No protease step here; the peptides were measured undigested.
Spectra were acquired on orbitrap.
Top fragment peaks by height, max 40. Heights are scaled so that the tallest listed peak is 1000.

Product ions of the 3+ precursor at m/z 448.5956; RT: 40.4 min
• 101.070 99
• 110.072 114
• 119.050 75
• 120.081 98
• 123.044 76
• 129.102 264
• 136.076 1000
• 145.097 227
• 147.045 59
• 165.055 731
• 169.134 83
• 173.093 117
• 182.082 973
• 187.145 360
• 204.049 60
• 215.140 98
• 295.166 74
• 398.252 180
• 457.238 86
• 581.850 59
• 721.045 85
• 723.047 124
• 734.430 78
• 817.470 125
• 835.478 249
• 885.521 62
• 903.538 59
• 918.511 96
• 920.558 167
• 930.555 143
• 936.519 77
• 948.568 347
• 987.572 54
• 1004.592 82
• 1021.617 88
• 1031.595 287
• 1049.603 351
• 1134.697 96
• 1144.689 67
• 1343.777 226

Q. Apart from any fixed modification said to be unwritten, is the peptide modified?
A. Modifications to report: none.

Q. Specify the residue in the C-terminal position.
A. Tyrosine, symbol Y.

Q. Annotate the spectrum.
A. y1 at 182.082, y2 at 295.166, b6 at 734.430, b7 at 835.478, b8 at 948.568, b9 at 1049.603, b10^2+ at 581.850, b7-H2O at 817.470, b8-H2O at 930.555, b9-H2O at 1031.595, b10-H2O at 1144.689, a9 at 1021.617, internal AT-CO at 145.097, internal AT at 173.093, internal TI-CO at 187.145, internal TI at 215.140, immonium Y at 136.076

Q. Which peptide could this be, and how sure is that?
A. RYKSKATITLY
Certainty: 99%

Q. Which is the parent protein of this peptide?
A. Cell surface hyaluronidase CEMIP2 (CEMIP2, Q9UHN6), residues 195 to 205.